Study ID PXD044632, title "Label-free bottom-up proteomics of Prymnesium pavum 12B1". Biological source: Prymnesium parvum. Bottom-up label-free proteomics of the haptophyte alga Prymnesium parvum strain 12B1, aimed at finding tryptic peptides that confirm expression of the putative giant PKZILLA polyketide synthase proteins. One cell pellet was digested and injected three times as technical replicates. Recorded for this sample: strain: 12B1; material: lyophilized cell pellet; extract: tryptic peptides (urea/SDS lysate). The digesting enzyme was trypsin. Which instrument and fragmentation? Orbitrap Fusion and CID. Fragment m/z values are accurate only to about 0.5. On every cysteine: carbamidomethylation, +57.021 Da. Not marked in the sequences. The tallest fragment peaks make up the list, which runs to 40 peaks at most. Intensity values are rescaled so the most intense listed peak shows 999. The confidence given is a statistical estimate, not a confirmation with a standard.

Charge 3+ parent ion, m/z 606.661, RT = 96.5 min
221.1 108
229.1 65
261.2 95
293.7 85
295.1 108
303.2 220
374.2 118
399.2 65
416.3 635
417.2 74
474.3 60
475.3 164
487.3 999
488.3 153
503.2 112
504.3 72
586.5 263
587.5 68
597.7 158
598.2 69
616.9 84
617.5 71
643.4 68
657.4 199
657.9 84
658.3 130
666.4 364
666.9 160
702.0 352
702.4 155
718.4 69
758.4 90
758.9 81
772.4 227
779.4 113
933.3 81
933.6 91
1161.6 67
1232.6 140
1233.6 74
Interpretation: LFIEGGTSQLDAVALQR [near certain]
Explained intensity: 77%
Organism: Prymnesium parvum
Observed mass: 1816.961 Da
Residues whose order the peaks leave open: L1-F2, G5-T7, S8-Q9, Q16-R17
Peak labels: b2 261.2; y5^2 293.7; y2 303.2; b3 374.2; y3-17 399.2; y3 416.3; y3 iso1 417.2; a4 475.3; y4 487.3; y4 iso1 488.3; b4 503.2; y5 586.5; y5 iso1 587.5; b12^2 616.9; y6 657.4; b13^2 666.4; b14^2 702.0; b7 718.4; b15^2 758.4; y7 772.4; y15^2 779.4; b9 933.6; b11 1161.6; b12 1232.6; b12 iso1 1233.6